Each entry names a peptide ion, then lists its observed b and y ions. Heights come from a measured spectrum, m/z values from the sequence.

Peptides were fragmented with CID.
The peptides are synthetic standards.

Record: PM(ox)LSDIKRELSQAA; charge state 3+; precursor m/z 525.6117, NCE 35
508.298(100) y9²⁺
560.238(44) b5
707.872(26) b12²⁺
743.390(18) b13²⁺
665.870(18) y12²⁺
600.326(12) b10²⁺
739.388(8) y13²⁺
673.323(6) b6
245.095(5) b2
609.328(5) y11²⁺
451.756(4) y8²⁺
643.842(4) b11²⁺
445.212(3) b4
479.263(3) b8²⁺
543.784(3) b9²⁺
358.180(3) b3
489.267(2) y5
161.092(2) y2
376.183(2) y4
774.410(2) y7
401.212(1) b7²⁺
618.309(1) y6
289.151(1) y3
387.709(1) y7²⁺
565.812(1) y10²⁺
801.417(1) b7
902.505(1) y8
1199.645(1) b10
1015.589(1) y9
1086.561(1) b9
957.519(1) b8
1130.616(1) y10

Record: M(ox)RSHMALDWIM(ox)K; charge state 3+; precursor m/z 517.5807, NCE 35
528.235(100) b4
365.660(88) b6²⁺
479.715(75) b8²⁺
821.423(66) y6
330.141(64) b5²⁺
708.339(56) y5
892.460(49) y7
422.202(40) b7²⁺
593.312(37) y4
572.755(28) b9²⁺
629.297(27) b10²⁺
264.621(23) b4²⁺
407.232(20) y3
512.254(17) y8²⁺
702.350(16) y11²⁺
702.815(16) b11²⁺
411.215(12) y6²⁺
294.148(12) y2
730.312(10) b6
659.275(9) b5
1023.500(6) y8
391.176(5) b3
958.423(4) b8
843.396(3) b7
624.299(3) y10²⁺
304.144(2) b2
204.120(2) y3²⁺
297.159(1) y4²⁺
147.113(1) y1
196.092(1) b3²⁺
1144.503(1) b9
147.578(1) y2²⁺
152.576(1) b2²⁺
1257.587(1) b10

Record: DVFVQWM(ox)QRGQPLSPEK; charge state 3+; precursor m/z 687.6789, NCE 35
923.967(100) y15²⁺
800.899(99) y13²⁺
801.398(99) b13²⁺
850.433(61) y14²⁺
670.377(36) y6
736.869(34) y12²⁺
362.171(19) b3
643.830(16) y11²⁺
461.239(15) b4
603.790(13) b9²⁺
844.914(13) b14²⁺
589.298(13) b5
570.312(11) y10²⁺
855.457(8) y8
460.240(7) y4
696.330(7) b11²⁺
373.208(6) y3
506.283(6) y9²⁺
775.377(5) b6
215.103(4) b2
335.692(4) y6²⁺
922.413(4) b7
632.301(3) b10²⁺
1391.652(2) b11
1050.471(2) b8
573.324(1) y5
798.436(1) y7
893.441(1) b15²⁺
744.856(1) b12²⁺
957.962(1) b16²⁺
1263.594(1) b10
428.232(1) y8²⁺
1206.572(1) b9
276.155(1) y2
1139.617(1) y10
973.501(1) y16²⁺
1601.789(1) b13
1011.558(1) y9
230.624(1) y4²⁺
399.721(1) y7²⁺